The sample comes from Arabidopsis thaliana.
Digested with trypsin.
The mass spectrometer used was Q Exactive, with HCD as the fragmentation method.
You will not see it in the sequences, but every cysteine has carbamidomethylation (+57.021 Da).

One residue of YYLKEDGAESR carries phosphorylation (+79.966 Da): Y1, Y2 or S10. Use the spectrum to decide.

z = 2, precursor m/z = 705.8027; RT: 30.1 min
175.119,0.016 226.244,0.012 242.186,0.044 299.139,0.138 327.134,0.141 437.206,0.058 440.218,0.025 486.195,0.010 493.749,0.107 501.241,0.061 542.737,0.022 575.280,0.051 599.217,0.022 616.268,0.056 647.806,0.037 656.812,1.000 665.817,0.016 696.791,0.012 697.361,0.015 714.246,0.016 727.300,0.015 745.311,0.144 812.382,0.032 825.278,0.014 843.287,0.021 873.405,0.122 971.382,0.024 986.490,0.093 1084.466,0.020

The position is S10, as in YYLKEDGAES[+79.9663]R. The evidence from b2 at 327.134, b3 at 440.218 and b6 at 812.382 fits S10 and not Y2. Compatible with b2 at 327.134, b3 at 440.218 and b6 at 812.382: S10. Not compatible: Y1.

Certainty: 0.99
Assigned peaks:
- 175.119: y1
- 242.186: int(LK)
- 299.139: a2
- 327.134: b2
- 437.206: y8-H3PO4(2+)
- 440.218: b3
- 486.195: y8(2+)
- 493.749: y9-H3PO4(2+)
- 501.241: y5-H3PO4
- 542.737: y9(2+)
- 575.280: y10-H3PO4(2+)
- 599.217: y5
- 616.268: y6-H3PO4
- 656.812: parent-H3PO4(2+)
- 696.791: parent-H2O(2+)
- 697.361: b5
- 714.246: y6
- 745.311: y7-H3PO4
- 812.382: b6
- 825.278: y7-H2O
- 843.287: y7
- 873.405: y8-H3PO4
- 971.382: y8
- 986.490: y9-H3PO4
- 1084.466: y9